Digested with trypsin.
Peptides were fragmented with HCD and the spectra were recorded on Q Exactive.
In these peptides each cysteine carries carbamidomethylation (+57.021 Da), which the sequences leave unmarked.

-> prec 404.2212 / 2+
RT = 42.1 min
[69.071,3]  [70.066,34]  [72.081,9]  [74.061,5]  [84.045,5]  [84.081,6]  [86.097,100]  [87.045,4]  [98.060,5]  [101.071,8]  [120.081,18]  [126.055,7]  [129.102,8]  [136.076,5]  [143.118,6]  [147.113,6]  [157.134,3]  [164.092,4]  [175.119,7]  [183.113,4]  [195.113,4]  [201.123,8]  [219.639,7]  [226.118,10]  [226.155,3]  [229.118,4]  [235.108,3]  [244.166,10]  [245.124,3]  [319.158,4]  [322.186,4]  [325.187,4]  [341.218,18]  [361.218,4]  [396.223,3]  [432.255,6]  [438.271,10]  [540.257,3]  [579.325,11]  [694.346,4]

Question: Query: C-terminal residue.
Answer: Arginine, symbol R.

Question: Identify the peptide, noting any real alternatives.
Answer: LDFAVSR 99%

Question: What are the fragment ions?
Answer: 175.119 [y1 +R], 361.218 [y3 +VS], 432.255 [y4 +A], 579.325 [y5 +F], 694.346 [y6 +D], 229.118 [b2 +LD], 245.124 [y2-NH3], 201.123 [a2], 72.081 [imm(V)], 86.097 [imm(L/I)], 120.081 [imm(F)]